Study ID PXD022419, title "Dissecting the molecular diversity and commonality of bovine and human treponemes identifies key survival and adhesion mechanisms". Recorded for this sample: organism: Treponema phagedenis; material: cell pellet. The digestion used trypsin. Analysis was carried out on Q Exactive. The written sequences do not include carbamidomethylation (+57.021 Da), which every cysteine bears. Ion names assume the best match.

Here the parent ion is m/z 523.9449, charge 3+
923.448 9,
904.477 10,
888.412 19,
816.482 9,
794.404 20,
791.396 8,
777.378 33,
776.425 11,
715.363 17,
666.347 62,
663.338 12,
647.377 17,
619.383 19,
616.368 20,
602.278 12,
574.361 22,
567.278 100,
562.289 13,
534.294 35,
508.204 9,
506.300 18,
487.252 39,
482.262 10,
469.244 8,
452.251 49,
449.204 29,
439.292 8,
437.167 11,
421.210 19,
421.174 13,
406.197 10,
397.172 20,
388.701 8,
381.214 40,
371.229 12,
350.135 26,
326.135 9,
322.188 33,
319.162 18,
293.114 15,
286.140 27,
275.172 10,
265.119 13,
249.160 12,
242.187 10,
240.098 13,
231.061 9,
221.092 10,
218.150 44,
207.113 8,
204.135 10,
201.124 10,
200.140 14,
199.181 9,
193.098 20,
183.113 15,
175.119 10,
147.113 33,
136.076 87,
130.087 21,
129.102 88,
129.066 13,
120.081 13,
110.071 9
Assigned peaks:
y5	567.278
y1-18	129.102
immonium Y	136.076
y6	666.347
y4	452.251
y2	218.150
y3	381.214
b4	534.294
y7-17	777.378
y1	147.113
internal-VDAY	449.204
internal-VDA	286.140
internal-DAY	350.135
y1-17	130.087
y7	794.404
internal-KEY	421.210
a5	619.383
a4	506.300
b5	647.377
internal-EY	293.114
y2-18	200.140
internal-EY-28	265.119
internal-DAYA	421.174
b3	371.229
b6	776.425
internal-EYI	406.197
b7	904.477
b2	242.187
y2-17	201.124
y8	923.448
y7-18^2	388.701
Best candidate: IKEYIEQVDAYAK, probability 0.99
Mods: none
Chemical formula: C72H112N16O23
Theoretical neutral mass: 1568.8086 Da
Explained intensity: 66%
Bond coverage: 11 of 12
Source protein: bis(5'-nucleosyl)-tetraphosphatase (symmetrical) (FUT82_07495, A0A0B7GVB8)
Residues: 6-18
Measured neutral mass: 1568.813 Da
Order taken from the database: I1-K2